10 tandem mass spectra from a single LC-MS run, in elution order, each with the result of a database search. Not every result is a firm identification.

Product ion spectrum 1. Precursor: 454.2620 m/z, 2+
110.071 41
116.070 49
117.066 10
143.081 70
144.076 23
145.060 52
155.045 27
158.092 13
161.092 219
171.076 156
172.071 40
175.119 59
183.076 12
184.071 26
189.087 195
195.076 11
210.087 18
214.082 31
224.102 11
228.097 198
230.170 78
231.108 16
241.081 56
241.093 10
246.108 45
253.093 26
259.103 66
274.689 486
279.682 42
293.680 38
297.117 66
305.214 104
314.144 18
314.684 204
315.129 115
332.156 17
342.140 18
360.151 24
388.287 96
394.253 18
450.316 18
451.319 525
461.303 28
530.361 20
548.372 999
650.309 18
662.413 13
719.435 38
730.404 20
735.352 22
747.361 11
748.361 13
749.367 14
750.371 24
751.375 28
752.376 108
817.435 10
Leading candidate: GSGGTPK[TMTpro] (0.95)
Peak assignments:
548.372 → y_2
451.319 → y_1
305.214 → tag ion
259.103 → b_4
145.060 → b_2
184.071 → b_3-H2O
360.151 → b_5
530.361 → y_2-H2O
342.140 → b_5-H2O
332.156 → a_5
231.108 → a_4
117.066 → a_2
241.093 → b_4-H2O

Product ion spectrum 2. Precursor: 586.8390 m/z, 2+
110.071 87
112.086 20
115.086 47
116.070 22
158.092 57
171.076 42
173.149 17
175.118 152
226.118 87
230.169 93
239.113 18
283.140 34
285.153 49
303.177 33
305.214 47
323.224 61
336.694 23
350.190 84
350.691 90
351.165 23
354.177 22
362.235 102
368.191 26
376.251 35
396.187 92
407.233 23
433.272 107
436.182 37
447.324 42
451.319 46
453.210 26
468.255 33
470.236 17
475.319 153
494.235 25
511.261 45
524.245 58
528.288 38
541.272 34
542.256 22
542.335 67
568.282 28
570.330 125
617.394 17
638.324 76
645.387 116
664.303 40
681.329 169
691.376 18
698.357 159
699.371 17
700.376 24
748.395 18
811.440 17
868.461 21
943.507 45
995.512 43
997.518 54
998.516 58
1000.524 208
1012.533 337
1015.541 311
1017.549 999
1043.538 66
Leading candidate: [TMTpro]-GLP[Oxidation]GPQGAR (0.75)
Peak assignments:
681.329 → y_7-NH3
698.357 → y_7
475.319 → b_2
175.118 → y_1
645.387 → b_4
362.235 → b_1
396.187 → int(P[Oxidation]GPQ)
524.245 → int(P[Oxidation]GPQGA)
158.092 → y_1-NH3
305.214 → tag ion
511.261 → y_5-NH3
447.324 → a_2
528.288 → y_5
283.140 → int(GPQ)
303.177 → y_3
568.282 → y_6-NH3
453.210 → int(P[Oxidation]GPQG)
354.177 → int(PQGA)
112.086 → imm(R-NH3)
617.394 → a_4
811.440 → y_8

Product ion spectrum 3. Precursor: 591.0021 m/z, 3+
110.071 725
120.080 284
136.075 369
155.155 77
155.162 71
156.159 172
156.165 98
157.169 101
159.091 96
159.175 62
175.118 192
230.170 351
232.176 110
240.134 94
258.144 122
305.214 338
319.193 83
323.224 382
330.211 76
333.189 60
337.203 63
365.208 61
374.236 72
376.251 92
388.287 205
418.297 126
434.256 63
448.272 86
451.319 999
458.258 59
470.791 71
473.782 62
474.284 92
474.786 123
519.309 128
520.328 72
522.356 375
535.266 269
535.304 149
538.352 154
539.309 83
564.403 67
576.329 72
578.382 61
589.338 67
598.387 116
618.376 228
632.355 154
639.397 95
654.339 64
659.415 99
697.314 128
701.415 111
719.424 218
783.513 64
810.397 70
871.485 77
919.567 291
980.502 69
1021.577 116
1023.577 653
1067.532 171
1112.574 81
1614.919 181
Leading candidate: [TMTpro]-ETPPAALM[Oxidation]TSK[TMTpro] at M+1 (0.99)
Peak assignments:
451.319 → y_1
1023.577 → y_7-H2O
305.214 → tag ion
632.355 → b_3
538.352 → y_2
535.304 → b_2
639.397 → y_3
240.134 → int(PAA)
871.485 → b_6
434.256 → b_1

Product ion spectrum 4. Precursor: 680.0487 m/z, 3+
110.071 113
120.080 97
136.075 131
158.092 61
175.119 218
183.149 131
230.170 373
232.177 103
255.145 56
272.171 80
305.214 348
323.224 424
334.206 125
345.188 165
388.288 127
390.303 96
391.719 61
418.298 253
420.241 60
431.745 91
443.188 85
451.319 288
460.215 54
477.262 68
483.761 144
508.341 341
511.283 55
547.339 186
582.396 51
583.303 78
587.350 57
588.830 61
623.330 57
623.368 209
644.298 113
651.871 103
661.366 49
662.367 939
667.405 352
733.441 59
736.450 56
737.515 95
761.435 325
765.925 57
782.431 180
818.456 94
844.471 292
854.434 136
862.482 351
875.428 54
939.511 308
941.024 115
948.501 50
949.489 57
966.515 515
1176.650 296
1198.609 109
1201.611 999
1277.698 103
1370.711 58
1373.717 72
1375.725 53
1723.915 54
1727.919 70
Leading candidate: [TMTpro]-LPPPQPHPSLDELHR at M+1 (0.25)
Peak assignments:
966.515 → y_8
418.298 → b_1
175.119 → y_1
782.431 → y_6
483.761 → y_8²⁺
110.071 → imm(H)
390.303 → a_1
391.719 → y_6²⁺
158.092 → y_1-NH3
949.489 → y_8-NH3
948.501 → y_8-H2O

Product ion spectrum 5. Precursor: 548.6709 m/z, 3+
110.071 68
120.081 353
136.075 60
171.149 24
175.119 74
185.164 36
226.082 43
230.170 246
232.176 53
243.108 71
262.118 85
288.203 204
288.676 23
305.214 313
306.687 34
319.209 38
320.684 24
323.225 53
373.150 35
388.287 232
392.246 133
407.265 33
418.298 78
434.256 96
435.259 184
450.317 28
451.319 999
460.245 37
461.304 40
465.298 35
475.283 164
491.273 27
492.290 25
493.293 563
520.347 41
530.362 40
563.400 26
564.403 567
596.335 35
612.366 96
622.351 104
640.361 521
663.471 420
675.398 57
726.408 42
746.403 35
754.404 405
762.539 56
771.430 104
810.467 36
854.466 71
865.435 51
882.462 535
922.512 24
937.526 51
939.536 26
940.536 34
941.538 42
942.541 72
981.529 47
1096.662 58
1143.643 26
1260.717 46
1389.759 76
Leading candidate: [TMTpro]-STFNQVVLK[TMTpro] (0.99)
Peak assignments:
451.319 → y_1
564.403 → y_2
493.293 → b_2
882.462 → b_5
640.361 → b_3
663.471 → y_3
754.404 → b_4
120.081 → imm(F)
305.214 → tag ion
475.283 → b_2-H2O
392.246 → b_1
622.351 → b_3-H2O
612.366 → a_3
262.118 → int(FN)
854.466 → a_5
243.108 → int(NQ)
762.539 → y_4
865.435 → b_5-NH3
981.529 → b_6
726.408 → a_4
465.298 → a_2

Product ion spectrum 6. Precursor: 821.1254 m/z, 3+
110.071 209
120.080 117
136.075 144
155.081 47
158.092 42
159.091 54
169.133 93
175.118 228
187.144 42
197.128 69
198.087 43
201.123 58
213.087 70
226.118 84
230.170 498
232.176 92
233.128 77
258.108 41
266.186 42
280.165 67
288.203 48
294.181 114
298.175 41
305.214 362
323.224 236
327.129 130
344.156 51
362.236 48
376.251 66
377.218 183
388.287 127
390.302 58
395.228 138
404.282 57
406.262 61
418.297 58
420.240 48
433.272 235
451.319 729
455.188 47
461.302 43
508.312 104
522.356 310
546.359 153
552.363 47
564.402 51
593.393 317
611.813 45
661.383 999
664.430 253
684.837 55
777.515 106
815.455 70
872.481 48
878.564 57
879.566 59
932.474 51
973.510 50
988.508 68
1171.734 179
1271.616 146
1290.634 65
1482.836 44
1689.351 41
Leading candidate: [TMTpro]-QLDPGGDQSSPPVTLAAAK[TMTpro] at M+1 (0.99)
Peak assignments:
661.383 → b_3
451.319 → y_1
305.214 → tag ion
593.393 → y_3
522.356 → y_2
664.430 → y_4
433.272 → b_1
1171.734 → y_9
546.359 → b_2
1271.616 → b_10-H2O
395.228 → int(PPVT)
327.129 → int(DPGG)
294.181 → int(PPV)
777.515 → y_5
508.312 → int(PPVTL)
169.133 → int(PV-CO)
815.455 → b_5
213.087 → int(DP)
197.128 → int(PV)
280.165 → int(PVT-H2O)
879.566 → y_6 isotope
201.123 → int(VT)
878.564 → y_6
872.481 → b_6
455.188 → int(PGGDQ)
155.081 → int(PG)
298.175 → int(PVT)

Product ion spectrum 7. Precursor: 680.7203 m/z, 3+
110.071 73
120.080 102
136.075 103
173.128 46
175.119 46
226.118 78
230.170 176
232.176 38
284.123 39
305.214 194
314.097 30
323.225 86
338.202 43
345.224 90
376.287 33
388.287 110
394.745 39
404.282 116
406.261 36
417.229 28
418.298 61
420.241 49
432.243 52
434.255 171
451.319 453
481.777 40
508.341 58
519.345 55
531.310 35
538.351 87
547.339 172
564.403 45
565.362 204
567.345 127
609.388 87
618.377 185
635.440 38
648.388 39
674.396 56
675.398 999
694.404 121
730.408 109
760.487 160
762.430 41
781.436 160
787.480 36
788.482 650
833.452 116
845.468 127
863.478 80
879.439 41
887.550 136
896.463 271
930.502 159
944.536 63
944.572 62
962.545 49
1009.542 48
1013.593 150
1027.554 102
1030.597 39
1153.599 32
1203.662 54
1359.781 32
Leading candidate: [TMTpro]-ELAGIVGSLN[Deamidated]SENK[TMTpro] (0.99)
Peak assignments:
675.398 → b_4
788.482 → b_5
451.319 → y_1
896.463 → y_5
565.362 → y_2
305.214 → tag ion
618.377 → b_3
547.339 → b_2
434.255 → b_1
760.487 → a_5
781.436 → y_4
1013.593 → b_8-H2O
887.550 → b_6
694.404 → y_3
944.572 → b_7
519.345 → a_2
1009.542 → y_6
879.439 → y_5-NH3
406.261 → a_1
1153.599 → y_8

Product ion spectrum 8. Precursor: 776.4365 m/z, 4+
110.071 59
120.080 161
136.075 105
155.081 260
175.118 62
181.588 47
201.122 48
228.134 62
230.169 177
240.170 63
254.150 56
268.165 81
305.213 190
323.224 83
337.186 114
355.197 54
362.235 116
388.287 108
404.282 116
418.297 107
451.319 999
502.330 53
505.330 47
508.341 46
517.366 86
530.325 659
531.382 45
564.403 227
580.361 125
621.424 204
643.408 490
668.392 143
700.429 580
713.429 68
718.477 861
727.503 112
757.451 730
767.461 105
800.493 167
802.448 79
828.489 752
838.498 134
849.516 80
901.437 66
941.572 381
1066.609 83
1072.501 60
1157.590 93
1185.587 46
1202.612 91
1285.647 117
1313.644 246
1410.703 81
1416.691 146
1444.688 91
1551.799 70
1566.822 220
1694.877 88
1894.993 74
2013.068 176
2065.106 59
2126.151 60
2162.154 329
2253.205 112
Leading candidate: [TMTpro]-GPAIGGALPGISIQGPEGNLQMPGIK[TMTpro] with a sodium ion in place of a proton (+21.982 Da); the site is not settled (0.90)
Peak assignments:
451.319 → y_1
718.477 → y_4
828.489 → b_7
757.451 → b_6
530.325 → b_3
700.429 → b_5
643.408 → b_4
941.572 → b_8
2162.154 → y_18
155.081 → int(PG)
564.403 → y_2
1566.822 → y_12
621.424 → y_3
305.213 → tag ion
2013.068 → b_19
800.493 → a_7
362.235 → b_1
1694.877 → y_13
268.165 → int(LPG)
849.516 → y_5
1894.993 → y_15
228.134 → int(NL)
2126.151 → b_20
2065.106 → y_17
355.197 → int(PGIS)
502.330 → a_3
201.122 → int(IS)

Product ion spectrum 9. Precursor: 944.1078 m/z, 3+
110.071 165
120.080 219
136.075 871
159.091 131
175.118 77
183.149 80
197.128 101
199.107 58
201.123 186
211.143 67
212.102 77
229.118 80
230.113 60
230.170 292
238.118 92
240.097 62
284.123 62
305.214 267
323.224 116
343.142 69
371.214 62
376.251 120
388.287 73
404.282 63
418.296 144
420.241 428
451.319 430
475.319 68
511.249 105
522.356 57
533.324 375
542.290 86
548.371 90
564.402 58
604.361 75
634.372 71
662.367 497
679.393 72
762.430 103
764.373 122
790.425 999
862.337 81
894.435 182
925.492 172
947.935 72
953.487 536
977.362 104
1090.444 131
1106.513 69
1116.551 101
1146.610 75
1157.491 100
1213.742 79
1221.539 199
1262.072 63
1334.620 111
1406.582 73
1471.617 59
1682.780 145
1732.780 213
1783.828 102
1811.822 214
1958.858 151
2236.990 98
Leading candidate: [TMTpro]-DIEQYYSTQIDEM[Oxidation]PMNVADLI and a sodium ion in place of a proton (+21.982 Da), position not fixed by the fragments (0.35)
Peak assignments:
790.425 → b_4
136.075 → imm(Y)
953.487 → b_5
662.367 → b_3
420.241 → b_1
533.324 → b_2
305.214 → tag ion
1811.822 → b_12
1221.539 → y_11-CH4SO
201.123 → int(DL-CO)
925.492 → a_5
1958.858 → b_13
1682.780 → b_11
1334.620 → y_12-CH4SO
762.430 → a_4
1783.828 → a_12
1116.551 → b_6
2236.990 → b_16-CH4SO
229.118 → int(DL)
212.102 → int(TQ-H2O)
634.372 → a_3
343.142 → int(PMN)
230.113 → int(TQ)

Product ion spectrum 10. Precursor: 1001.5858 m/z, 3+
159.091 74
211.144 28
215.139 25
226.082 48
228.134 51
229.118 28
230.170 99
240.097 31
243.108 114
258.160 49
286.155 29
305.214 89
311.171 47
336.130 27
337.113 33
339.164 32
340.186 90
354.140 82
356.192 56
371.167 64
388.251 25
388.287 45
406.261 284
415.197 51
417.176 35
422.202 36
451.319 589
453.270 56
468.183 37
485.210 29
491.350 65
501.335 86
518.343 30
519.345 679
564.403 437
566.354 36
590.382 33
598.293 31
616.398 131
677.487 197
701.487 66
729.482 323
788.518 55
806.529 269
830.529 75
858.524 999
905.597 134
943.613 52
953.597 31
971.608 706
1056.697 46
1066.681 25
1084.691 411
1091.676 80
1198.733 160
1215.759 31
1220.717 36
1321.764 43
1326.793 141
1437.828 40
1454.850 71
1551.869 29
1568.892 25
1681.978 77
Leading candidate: [TMTpro]-TLPLELINQQNLTEWVEILK[TMTpro] (0.99)
Peak assignments:
858.524 → b_5
971.608 → b_6
519.345 → b_2
451.319 → y_1
564.403 → y_2
1084.691 → b_7
729.482 → b_4
406.261 → b_1
806.529 → y_4
677.487 → y_3
1198.733 → b_8
1326.793 → b_9
905.597 → y_5
616.398 → b_3
243.108 → int(NQ)
340.186 → int(PLE)
305.214 → tag ion
501.335 → b_2-H2O
1091.676 → y_6
1681.978 → b_12
830.529 → a_5
159.091 → imm(W)
1454.850 → b_10
701.487 → a_4
491.350 → a_2
371.167 → int(NQQ)
453.270 → int(LPLE)
356.192 → int(INQ)
788.518 → y_4-H2O
943.613 → a_6
415.197 → int(EWV)
228.134 → int(IN)
258.160 → int(WV-CO)
1056.697 → a_7
1321.764 → y_8
1437.828 → b_10-NH3
1220.717 → y_7
566.354 → int(PLELI)
417.176 → int(TEW)
953.597 → b_6-H2O
485.210 → int(NQQN)
286.155 → int(WV)
1551.869 → b_11-NH3
229.118 → int(VE)
211.144 → int(LP)
1066.681 → b_7-H2O
1568.892 → b_11
215.139 → int(LT)

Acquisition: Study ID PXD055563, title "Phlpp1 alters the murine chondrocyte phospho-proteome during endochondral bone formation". Organism of origin: Mus musculus. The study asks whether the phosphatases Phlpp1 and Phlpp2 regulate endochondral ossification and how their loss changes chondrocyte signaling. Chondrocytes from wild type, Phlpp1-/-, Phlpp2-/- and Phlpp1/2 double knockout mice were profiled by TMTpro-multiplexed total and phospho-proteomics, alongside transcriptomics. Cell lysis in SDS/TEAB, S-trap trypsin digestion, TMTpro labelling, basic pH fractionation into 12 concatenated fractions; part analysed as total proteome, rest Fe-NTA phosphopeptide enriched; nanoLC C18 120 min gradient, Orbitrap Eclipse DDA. The sample: material: chondrocytes; extract: total protein (unenriched); fraction: 03. Enzymatic digestion was performed using trypsin.